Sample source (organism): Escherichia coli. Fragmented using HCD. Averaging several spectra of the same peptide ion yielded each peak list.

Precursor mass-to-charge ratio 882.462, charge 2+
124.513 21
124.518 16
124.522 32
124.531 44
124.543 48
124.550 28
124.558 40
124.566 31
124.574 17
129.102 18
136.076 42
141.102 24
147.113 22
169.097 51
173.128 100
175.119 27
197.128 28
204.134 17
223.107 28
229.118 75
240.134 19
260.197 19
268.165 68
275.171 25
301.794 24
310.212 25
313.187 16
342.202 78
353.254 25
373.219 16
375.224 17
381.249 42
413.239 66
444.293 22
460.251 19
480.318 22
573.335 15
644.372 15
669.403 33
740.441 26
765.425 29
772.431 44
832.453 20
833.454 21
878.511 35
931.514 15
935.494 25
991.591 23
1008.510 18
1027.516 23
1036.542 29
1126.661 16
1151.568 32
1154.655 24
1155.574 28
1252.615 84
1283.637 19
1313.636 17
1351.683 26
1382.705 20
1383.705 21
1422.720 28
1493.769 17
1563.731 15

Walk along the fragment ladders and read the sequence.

Since the precursor at m/z 882.462 has charge 2+, its neutral mass is 1762.909 Da.

y series, read from the C-terminus, starting from water plus a proton (19.018):
y1 175.119: +156.101 = R
y3 373.219: +198.100 = perhaps P + T (order unknown)
y4 460.251: +87.032 = S
y5 573.335: +113.084 = L/I
y6 644.372: +71.037 = A
y(n) 772.431: +128.059 = perhaps Q, or A + G (order unknown)
y(n) 935.494: +163.063 = Y
y(n) 1036.542: +101.048 = T
y(n) 1151.568: +115.026 = D
y(n) 1252.615: +101.047 = T
y(n) 1351.683: +99.068 = V
y(n) 1422.720: +71.037 = A
Subtract the last y ion from the whole peptide (MH+): 341.20 = residues left unassigned

Series: b; read from: N-terminus; start: a proton (1.007):
b2 229.118: +228.111 = perhaps D + L/I, or E + V, or M + P (order unknown)
b3 342.202: +113.084 = L/I
b4 413.239: +71.037 = A

What the steps support is <gap 228.111>LAVTDTY<gap 128.059>ALS<gap 198.100>R; they leave the rest open. Each L may be isoleucine.

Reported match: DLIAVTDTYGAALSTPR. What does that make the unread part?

228.111 = DL (calculated 228.111)
128.059 = GA (calculated 128.059)
198.100 = TP (calculated 198.100)
Total: 1762.910 Da calculated, 1762.909 Da from the precursor.

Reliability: very strong, 99%
Ion assignments: 136.076 -> immonium Y | 175.119 -> y1 | 229.118 -> b2 | 313.187 -> internal GAAL | 342.202 -> b3 | 373.219 -> y3 | 413.239 -> b4 | 460.251 -> y4 | 573.335 -> y5 | 644.372 -> y6 | 772.431 -> y8 | 935.494 -> y9 | 1036.542 -> y10 | 1151.568 -> y11 | 1252.615 -> y12 | 1351.683 -> y13 | 1422.720 -> y14